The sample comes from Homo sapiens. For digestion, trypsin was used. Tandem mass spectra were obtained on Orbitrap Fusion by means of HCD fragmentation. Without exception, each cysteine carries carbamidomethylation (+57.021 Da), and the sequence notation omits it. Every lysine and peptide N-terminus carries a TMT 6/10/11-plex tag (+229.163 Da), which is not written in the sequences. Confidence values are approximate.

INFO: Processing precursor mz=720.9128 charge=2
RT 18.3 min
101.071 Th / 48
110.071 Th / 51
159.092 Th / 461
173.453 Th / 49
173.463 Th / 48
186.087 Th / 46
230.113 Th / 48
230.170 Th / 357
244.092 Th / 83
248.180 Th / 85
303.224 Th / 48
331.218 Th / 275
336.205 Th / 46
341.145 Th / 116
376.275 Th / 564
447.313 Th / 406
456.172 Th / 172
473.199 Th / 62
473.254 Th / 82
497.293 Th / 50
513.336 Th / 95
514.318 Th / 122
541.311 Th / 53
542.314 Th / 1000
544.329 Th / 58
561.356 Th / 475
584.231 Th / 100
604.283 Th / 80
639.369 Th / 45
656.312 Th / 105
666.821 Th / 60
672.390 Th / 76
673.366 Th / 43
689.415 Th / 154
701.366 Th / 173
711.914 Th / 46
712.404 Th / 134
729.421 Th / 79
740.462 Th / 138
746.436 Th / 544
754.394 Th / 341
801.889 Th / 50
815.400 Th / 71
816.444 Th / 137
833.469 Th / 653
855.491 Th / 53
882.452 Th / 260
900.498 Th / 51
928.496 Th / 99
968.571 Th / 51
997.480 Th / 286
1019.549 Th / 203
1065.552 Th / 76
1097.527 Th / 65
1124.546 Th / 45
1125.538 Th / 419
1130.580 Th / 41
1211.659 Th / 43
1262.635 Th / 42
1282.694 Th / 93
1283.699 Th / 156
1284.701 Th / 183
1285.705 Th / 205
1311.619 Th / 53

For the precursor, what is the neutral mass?
From (m/z − 1.00728) × 2 we get 1439.811 Da.

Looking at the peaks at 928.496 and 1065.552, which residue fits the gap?
The observed gap, 137.056, agrees with the residue mass of histidine (H), 137.059.

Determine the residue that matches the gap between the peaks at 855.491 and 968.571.
A residue mass of 113.084, that of leucine or isoleucine (L/I), matches the observed gap of 113.080.

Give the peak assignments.
110.07 Imm-H, 230.17 intact tag, 376.28 y1, 473.25 b2, 513.34 y2, 701.37 b4, 711.91 parent-H2O^2, 712.40 parent-NH3^2, 740.46 y4, 855.49 y5, 900.50 a6, 928.50 b6, 968.57 y6, 1065.55 b7

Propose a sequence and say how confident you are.
NELDNLHK (0.99)

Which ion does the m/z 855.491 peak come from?
The peak at m/z 855.491 comes from y5, that is, the last 5 residues (DNLHK), charge 1+.